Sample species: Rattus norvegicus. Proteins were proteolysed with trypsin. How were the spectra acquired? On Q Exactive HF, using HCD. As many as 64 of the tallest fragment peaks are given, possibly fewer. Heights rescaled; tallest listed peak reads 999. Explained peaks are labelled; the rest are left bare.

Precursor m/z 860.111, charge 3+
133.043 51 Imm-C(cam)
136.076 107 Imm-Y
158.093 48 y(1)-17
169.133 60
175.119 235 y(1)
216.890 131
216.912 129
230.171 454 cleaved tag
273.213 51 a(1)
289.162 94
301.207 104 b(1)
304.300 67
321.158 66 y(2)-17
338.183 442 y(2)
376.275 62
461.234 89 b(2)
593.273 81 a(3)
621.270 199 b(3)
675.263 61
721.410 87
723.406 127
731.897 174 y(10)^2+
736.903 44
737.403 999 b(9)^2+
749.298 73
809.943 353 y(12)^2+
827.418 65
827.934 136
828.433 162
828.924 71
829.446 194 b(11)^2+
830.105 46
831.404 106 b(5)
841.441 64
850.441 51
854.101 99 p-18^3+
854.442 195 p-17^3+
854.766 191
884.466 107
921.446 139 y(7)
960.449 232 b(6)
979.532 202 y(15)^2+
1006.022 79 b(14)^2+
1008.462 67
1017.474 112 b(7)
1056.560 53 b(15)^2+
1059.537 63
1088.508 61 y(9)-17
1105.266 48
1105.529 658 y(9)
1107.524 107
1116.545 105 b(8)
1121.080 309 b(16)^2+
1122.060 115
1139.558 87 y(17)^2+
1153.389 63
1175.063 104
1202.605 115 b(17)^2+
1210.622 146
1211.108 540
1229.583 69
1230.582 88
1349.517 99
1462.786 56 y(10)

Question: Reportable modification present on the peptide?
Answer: Yes, the peptide has a TMT 6/10/11-plex tag on the N-terminus, carbamidomethylation on C2, carbamidomethylation on C3 and a TMT 6/10/11-plex tag on K9.

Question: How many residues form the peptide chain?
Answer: 18 residues long.

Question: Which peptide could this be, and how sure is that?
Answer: [+229.1629]-AC[+57.0215]C[+57.0215]PLEGVK[+229.1629]PSPQQTEYR
P(correct): 99%